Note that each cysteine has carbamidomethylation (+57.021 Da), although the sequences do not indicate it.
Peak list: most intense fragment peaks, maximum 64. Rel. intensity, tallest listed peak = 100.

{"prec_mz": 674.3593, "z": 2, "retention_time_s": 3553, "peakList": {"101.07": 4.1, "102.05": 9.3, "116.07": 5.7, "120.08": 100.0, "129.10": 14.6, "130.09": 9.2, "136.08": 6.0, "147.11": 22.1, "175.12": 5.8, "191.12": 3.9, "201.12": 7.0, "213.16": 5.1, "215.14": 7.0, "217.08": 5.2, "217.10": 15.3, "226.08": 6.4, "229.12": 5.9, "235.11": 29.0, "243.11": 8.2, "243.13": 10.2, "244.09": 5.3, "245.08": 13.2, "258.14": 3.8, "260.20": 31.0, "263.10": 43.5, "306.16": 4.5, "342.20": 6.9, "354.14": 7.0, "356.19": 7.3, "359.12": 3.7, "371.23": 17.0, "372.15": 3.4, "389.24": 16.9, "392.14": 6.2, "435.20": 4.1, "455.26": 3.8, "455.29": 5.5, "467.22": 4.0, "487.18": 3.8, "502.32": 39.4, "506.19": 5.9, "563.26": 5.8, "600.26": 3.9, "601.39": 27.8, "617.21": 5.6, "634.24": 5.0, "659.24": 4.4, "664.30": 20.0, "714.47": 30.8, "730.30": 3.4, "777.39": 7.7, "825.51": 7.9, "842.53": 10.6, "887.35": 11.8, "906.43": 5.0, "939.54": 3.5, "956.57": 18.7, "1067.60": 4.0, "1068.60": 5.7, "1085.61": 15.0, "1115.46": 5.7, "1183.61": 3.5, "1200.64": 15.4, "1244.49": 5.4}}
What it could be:
- FDENQLVLELK	0.99
Formula: C61H98N14O20 | Calculated monoisotopic mass: 1346.7082 Da | Precursor error: -3.1 ppm | Share of listed intensity explained: 81% | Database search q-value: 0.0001
Ions assigned: 101.07 [immonium Q], 102.05 [immonium E], 120.08 [immonium F], 129.10 [y1-H2O], 130.09 [y1-NH3], 147.11 [y1], 213.16 [int(LV)], 215.14 [int(LE-CO)], 217.08 [int(DE-CO)], 226.08 [int(EN-H2O)], 235.11 [a2], 243.11 [int(NQ)], 243.13 [int(LE)], 244.09 [int(EN)], 245.08 [int(DE)], 260.20 [y2], 263.10 [b2], 342.20 [int(VLE)], 354.14 [int(ENQ-H2O)], 356.19 [int(NQL)], 359.12 [int(DEN)], 371.23 [y3-H2O], 372.15 [int(ENQ)], 389.24 [y3], 392.14 [b3], 455.26 [int(NQLV)], 487.18 [int(DENQ)], 502.32 [y4], 506.19 [b4], 601.39 [y5], 617.21 [b5-NH3], 634.24 [b5], 714.47 [y6], 730.30 [b6-NH3], 825.51 [y7-NH3], 842.53 [y7], 939.54 [y8-NH3], 956.57 [y8], 1067.60 [y9-H2O], 1068.60 [y9-NH3], 1085.61 [y9], 1200.64 [y10]

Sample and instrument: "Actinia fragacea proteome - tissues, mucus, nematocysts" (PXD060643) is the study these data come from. Organism: Actinia fragacea. The sample: extract: SDT buffer protein extract, trypsin digest. The proteins were cleaved with trypsin. Instrument: Q Exactive HF (fragmentation by HCD).